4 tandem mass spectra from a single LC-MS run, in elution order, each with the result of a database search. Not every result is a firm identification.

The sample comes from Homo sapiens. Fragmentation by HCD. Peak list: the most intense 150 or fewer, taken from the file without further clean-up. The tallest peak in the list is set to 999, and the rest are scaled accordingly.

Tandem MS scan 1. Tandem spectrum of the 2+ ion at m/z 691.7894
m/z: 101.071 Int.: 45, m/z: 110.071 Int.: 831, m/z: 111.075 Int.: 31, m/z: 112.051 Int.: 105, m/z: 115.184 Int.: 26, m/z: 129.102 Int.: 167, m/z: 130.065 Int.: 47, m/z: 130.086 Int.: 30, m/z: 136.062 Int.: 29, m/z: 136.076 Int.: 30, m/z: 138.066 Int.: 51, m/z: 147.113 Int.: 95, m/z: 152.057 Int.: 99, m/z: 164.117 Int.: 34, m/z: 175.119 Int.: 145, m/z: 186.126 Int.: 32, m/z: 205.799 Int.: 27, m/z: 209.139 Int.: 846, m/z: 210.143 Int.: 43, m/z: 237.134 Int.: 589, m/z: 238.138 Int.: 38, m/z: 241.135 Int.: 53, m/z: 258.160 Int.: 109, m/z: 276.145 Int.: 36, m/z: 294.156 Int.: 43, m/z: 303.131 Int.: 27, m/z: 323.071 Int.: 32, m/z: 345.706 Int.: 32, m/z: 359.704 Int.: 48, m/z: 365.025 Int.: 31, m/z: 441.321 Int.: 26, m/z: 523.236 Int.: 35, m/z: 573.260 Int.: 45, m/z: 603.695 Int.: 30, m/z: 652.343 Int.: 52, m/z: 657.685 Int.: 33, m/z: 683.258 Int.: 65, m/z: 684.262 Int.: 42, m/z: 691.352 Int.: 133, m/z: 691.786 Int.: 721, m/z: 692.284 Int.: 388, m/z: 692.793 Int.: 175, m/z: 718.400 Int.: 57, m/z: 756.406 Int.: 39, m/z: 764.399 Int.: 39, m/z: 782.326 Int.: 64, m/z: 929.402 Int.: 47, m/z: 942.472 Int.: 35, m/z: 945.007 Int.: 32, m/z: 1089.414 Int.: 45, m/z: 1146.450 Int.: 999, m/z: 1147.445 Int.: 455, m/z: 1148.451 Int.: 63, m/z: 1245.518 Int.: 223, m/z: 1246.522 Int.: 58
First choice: HVGC[Carbamidomethyl]FVC[Carbamidomethyl]STC[Carbamidomethyl]R
Confidence in the match: 99%
Modified residues: carbamidomethylation on C4, carbamidomethylation on C7 and carbamidomethylation on C10; Chemical formula: C55H87N19O17S3; Calculated mass: 1381.5689 Da
Fragment annotation: 110.071: Imm-H, 111.075: Imm-H+i, 175.119: y1, 209.139: a2, 210.143: a2+i, 237.134: b2, 238.138: b2+i, 276.145: b3-H2O, 294.156: b3, 683.258: y5, 684.262: y5+i, 691.786: precursor^2, 692.284: precursor^2+i, 782.326: y6, 929.402: y7, 1089.414: y8, 1146.450: y9, 1147.445: y9+i, 1148.451: y9+2i, 1245.518: y10, 1246.522: y10+i

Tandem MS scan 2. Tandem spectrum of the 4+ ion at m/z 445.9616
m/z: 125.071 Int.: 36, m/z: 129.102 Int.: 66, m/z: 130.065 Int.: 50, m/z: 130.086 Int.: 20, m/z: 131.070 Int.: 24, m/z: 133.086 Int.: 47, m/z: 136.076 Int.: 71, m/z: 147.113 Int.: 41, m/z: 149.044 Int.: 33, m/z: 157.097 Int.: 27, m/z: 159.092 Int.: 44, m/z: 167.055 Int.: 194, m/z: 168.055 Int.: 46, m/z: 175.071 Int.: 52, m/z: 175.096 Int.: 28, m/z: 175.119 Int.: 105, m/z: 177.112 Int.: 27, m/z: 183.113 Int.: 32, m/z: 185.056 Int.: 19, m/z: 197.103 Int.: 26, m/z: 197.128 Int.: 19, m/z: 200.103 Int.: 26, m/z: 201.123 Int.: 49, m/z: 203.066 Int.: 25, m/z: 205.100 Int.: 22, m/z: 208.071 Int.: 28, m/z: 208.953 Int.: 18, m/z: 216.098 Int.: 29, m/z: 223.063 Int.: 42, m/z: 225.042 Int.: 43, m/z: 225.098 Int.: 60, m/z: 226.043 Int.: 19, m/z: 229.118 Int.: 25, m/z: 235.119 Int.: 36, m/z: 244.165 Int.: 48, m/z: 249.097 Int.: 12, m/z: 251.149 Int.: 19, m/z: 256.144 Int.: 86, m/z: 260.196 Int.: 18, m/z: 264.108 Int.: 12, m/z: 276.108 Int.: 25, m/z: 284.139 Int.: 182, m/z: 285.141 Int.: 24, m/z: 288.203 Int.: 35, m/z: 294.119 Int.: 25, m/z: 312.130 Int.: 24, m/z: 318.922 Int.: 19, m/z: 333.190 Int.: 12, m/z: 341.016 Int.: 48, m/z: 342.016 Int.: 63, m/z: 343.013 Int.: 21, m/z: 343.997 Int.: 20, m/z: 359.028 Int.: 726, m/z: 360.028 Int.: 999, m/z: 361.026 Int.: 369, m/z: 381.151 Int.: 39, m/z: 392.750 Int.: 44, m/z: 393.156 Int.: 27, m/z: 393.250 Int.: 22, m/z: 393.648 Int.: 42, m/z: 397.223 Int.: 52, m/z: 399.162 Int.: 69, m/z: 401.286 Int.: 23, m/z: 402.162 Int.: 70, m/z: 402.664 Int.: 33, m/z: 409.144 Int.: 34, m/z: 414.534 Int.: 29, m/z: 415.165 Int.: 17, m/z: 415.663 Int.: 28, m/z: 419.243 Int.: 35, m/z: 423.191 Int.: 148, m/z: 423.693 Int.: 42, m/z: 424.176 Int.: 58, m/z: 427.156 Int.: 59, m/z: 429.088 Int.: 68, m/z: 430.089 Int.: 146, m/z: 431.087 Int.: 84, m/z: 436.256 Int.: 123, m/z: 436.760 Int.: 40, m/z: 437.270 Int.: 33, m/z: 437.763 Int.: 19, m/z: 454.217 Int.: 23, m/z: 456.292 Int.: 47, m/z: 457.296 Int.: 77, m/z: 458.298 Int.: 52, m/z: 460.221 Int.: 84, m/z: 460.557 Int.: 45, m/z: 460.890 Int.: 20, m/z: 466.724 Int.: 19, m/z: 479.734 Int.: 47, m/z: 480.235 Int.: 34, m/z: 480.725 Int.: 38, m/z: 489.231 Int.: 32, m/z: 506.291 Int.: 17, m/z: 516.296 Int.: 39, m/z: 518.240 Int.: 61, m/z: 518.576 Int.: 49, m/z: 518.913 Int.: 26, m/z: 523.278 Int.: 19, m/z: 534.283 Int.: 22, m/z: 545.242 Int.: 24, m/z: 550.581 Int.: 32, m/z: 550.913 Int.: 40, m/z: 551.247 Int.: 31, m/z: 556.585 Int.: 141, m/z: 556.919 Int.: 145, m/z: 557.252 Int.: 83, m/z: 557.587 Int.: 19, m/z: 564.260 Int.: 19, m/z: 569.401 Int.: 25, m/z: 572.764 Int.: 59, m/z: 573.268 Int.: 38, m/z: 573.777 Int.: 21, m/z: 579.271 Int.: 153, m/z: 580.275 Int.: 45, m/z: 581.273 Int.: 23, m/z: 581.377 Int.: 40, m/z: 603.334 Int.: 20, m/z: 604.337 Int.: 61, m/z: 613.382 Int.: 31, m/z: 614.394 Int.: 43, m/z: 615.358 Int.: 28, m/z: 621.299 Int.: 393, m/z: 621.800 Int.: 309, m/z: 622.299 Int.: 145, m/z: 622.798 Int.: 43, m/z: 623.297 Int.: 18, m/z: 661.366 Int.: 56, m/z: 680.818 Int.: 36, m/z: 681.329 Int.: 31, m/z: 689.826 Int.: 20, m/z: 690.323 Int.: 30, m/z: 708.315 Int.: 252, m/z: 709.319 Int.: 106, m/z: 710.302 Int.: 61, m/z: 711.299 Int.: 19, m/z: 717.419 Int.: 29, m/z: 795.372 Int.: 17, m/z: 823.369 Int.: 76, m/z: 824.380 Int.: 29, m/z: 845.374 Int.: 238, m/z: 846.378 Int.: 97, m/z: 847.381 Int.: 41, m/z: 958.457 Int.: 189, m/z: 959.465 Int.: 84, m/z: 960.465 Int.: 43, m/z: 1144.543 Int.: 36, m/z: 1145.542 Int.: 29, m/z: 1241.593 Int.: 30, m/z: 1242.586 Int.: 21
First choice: IDSSHPWLHEC[Carbamidomethyl]MIR
Confidence in the match: 99%
Modified residues: carbamidomethylation on C11; Chemical formula: C77H117N23O22S2; Calculated mass: 1779.8185 Da
Fragment annotation: 159.092: Imm-W, 175.119: y1, 201.123: a2, 229.118: b2, 288.203: y2, 294.119: internal-SSH-H2O, 312.130: internal-SSH, 397.223: internal-PWL, 414.534: y9^3, 419.243: y3, 423.191: y6^2, 423.693: y6^2+i, 427.156: internal-DSSH, 460.221: y10^3, 460.557: y10^3+i, 460.890: y10^3+2i, 479.734: y7^2, 480.235: y7^2+i, 489.231: y11^3, 518.240: y12^3, 518.576: y12^3+i, 518.913: y12^3+2i, 534.283: internal-HPWL, 556.585: y13^3, 556.919: y13^3+i, 557.252: y13^3+2i, 557.587: y13^3+3i, 564.260: y8-NH3^2, 579.271: y4, 580.275: y4+i, 621.299: y9^2, 621.800: y9^2+i, 622.299: y9^2+2i, 622.798: y9^2+3i, 680.818: y10-H2O^2, 689.826: y10^2, 690.323: y10^2+i, 708.315: y5, 709.319: y5+i, 795.372: a7, 823.369: b7, 824.380: b7+i, 845.374: y6, 846.378: y6+i, 847.381: y6+2i, 958.457: y7, 959.465: y7+i, 960.465: y7+2i, 1144.543: y8, 1145.542: y8+i, 1241.593: y9, 1242.586: y9+i

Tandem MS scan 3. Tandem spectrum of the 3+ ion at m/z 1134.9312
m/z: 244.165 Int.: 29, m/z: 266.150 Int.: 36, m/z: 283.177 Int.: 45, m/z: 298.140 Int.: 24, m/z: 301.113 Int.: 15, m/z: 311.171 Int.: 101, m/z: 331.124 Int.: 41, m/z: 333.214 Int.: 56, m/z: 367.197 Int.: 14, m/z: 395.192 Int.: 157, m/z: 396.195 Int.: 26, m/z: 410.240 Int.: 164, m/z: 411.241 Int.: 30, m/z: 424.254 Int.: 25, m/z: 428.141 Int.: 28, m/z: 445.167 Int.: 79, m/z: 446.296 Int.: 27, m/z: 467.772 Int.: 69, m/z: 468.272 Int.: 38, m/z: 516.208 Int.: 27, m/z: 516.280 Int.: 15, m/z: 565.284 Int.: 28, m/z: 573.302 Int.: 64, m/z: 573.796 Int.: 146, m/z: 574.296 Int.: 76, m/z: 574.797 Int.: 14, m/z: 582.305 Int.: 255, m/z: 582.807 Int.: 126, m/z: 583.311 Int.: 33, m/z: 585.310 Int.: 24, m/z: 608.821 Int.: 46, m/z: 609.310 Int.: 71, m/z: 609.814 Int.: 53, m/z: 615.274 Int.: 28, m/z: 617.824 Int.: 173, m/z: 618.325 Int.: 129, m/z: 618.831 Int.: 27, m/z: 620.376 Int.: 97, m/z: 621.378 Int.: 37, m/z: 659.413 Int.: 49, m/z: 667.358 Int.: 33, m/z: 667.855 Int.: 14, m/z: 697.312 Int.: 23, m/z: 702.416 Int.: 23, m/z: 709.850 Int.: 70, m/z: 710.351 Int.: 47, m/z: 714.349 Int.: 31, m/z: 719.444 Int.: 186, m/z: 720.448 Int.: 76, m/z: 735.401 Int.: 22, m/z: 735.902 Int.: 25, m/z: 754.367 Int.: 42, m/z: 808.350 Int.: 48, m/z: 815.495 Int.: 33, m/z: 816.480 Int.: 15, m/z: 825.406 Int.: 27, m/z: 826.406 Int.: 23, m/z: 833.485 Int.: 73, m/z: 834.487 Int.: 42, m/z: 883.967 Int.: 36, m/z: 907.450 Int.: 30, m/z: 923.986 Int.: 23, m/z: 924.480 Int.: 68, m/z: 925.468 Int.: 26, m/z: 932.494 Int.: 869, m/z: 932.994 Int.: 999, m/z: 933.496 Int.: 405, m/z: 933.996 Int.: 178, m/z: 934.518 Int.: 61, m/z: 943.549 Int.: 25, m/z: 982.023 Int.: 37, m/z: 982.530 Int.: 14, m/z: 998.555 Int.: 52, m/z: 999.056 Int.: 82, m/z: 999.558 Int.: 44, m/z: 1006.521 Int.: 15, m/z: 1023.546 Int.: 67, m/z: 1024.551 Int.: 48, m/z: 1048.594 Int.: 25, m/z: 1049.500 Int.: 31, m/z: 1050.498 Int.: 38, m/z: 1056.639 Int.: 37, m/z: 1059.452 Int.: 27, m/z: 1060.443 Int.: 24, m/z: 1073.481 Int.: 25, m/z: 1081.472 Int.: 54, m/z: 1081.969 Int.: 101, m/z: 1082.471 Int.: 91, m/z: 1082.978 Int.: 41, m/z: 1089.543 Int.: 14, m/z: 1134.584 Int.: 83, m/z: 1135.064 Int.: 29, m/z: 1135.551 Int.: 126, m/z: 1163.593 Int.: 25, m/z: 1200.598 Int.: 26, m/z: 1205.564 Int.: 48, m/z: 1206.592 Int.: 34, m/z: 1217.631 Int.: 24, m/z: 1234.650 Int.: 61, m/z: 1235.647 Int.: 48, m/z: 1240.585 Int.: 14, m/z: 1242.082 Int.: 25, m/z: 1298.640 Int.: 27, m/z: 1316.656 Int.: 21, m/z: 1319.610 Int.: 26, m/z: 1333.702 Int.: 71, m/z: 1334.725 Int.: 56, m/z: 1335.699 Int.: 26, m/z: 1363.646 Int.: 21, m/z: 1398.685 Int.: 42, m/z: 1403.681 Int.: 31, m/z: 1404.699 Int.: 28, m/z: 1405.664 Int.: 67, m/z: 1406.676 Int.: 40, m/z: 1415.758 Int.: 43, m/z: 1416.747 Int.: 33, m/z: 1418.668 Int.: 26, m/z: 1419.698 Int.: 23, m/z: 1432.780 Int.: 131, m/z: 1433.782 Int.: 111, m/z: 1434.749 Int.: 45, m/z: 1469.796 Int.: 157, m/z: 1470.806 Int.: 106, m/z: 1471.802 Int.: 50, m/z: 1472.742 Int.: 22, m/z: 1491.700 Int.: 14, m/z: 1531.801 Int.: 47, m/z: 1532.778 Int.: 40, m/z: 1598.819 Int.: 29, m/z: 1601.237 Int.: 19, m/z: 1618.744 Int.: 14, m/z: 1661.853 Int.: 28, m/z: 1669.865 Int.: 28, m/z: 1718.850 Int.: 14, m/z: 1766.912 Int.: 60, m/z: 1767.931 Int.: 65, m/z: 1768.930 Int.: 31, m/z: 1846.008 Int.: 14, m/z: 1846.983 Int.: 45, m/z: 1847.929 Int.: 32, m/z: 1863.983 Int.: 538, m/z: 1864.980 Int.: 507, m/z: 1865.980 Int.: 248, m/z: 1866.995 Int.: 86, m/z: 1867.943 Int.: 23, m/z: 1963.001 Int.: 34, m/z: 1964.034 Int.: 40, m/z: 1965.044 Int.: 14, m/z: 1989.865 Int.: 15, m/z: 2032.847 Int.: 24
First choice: [Carbamyl]-M[Oxidation]NIVPIVNTNDAVVPPAEPNSDLQGVNVISVK
Confidence in the match: 90%
Modified residues: carbamylation on the N-terminus and oxidation on M1; Chemical formula: C147H244N40O50S; Calculated mass: 3401.7501 Da
Fragment annotation: 266.150: internal-PPA, 298.140: internal-PAE, 301.113: internal-NDA, 331.124: internal-TND, 333.214: y3, 395.192: internal-PPAE, 396.195: internal-PPAE+i, 424.254: internal-NIVP, 445.167: internal-NTND, 446.296: y4, 659.413: y6, 735.401: y14^2, 735.902: y14^2+i, 815.495: y8, 883.967: y17^2, 923.986: y18-NH3^2, 932.494: y18^2, 932.994: y18^2+i, 933.496: y18^2+2i, 933.996: y18^2+3i, 943.549: y9, 982.023: y19^2, 982.530: y19^2+i, 1056.639: y10, 1434.749: y28-H2O^2, 1469.796: y14, 1470.806: y14+i, 1471.802: y14+2i, 1598.819: y15, 1669.865: y16, 1766.912: y17, 1846.983: y18-NH3, 1863.983: y18, 1864.980: y18+i, 1865.980: y18+2i, 1866.995: y18+3i

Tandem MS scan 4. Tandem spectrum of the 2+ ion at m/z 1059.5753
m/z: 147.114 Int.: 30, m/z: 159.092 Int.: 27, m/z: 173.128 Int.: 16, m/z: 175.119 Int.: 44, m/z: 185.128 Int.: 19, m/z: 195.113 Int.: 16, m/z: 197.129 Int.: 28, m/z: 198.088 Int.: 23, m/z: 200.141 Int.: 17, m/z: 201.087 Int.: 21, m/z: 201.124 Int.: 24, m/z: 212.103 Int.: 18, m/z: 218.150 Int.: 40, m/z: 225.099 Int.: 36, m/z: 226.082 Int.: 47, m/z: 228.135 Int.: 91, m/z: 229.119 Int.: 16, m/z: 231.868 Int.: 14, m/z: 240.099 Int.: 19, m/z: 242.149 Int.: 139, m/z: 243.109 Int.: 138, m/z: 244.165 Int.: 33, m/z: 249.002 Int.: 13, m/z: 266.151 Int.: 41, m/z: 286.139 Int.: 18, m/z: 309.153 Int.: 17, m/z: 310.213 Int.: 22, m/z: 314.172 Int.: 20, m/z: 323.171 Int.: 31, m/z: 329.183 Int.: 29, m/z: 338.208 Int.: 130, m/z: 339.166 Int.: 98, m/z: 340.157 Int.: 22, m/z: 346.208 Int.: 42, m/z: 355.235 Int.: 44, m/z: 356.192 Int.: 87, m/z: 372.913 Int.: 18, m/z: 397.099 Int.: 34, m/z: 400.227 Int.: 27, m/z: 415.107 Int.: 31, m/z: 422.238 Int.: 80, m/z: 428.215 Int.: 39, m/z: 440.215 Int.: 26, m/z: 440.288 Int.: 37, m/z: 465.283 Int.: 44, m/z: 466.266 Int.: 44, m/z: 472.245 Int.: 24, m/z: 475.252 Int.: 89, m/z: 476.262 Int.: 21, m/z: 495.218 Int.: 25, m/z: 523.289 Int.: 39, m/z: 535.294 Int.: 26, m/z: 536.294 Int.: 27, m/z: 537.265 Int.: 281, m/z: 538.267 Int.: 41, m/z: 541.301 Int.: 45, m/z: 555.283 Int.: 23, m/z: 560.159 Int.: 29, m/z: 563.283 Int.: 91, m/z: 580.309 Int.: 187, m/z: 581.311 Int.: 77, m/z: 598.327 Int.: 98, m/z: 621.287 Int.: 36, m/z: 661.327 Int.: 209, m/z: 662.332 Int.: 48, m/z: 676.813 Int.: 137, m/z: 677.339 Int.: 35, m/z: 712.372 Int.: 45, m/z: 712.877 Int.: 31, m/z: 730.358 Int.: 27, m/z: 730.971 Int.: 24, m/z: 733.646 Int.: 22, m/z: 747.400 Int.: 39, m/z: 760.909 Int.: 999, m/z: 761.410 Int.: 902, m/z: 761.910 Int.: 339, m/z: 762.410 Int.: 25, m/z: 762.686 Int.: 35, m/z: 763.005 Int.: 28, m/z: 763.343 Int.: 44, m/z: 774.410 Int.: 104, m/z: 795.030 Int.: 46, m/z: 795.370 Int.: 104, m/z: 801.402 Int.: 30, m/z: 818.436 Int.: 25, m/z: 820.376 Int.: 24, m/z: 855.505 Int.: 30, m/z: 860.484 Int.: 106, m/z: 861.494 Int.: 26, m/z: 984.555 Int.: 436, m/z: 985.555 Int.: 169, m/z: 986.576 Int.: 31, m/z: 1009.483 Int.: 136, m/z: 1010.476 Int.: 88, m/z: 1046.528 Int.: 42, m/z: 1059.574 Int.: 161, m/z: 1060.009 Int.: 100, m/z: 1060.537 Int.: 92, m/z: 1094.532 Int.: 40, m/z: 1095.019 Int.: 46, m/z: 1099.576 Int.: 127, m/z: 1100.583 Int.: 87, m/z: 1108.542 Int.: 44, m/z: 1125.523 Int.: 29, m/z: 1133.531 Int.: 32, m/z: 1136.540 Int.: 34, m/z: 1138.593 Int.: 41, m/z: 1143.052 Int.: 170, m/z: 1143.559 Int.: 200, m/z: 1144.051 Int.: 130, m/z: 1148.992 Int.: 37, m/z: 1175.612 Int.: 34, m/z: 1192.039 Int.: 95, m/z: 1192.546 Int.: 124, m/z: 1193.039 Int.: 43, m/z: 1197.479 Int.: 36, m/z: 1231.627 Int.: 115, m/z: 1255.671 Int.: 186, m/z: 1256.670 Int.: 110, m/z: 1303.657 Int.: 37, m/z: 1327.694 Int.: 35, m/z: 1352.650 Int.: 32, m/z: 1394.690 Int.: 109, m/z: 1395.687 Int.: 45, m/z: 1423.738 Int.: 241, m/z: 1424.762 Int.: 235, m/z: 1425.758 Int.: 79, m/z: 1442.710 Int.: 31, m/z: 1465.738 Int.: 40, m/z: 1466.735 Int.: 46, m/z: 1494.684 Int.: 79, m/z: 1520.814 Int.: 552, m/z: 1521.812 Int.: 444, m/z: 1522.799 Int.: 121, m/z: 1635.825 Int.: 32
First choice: QLLQNPPAGVDPIIWEQAK with an M+1 precursor
Confidence in the match: 55%
Not ruled out: QLLQN[Deamidated]PPAGVDPIIWEQAK (prob. 35%)
Fragment annotation for the leading candidate: 147.114: y1, 159.092: Imm-W, 195.113: internal-PP, 200.141: y2-H2O, 201.124: y2-NH3, 212.103: internal-NP, 218.150: y2, 228.135: internal-AGV, 242.149: b2, 243.109: internal-QN, 266.151: internal-PPA, 309.153: internal-NPP, 323.171: internal-PPAG, 329.183: y3-NH3, 338.208: b3-NH3, 346.208: y3, 355.235: b3, 356.192: internal-LQN, 422.238: internal-PPAGV, 440.215: internal-PAGVD, 465.283: b4-H2O, 466.266: b4-NH3, 475.252: y4, 537.265: internal-PPAGVD, 538.267: internal-PPAGVD+i, 580.309: b5-NH3, 581.311: b5-NH3+i, 661.327: y5, 662.332: y5+i, 712.372: y13^2, 712.877: y13^2+i, 760.909: y14^2, 761.410: y14^2+i, 761.910: y14^2+2i, 762.410: y14^2+3i, 774.410: y6, 984.555: y8, 985.555: y8+i, 1099.576: y9, 1100.583: y9+i, 1255.671: y11, 1256.670: y11+i, 1423.738: y13, 1520.814: y14, 1521.812: y14+i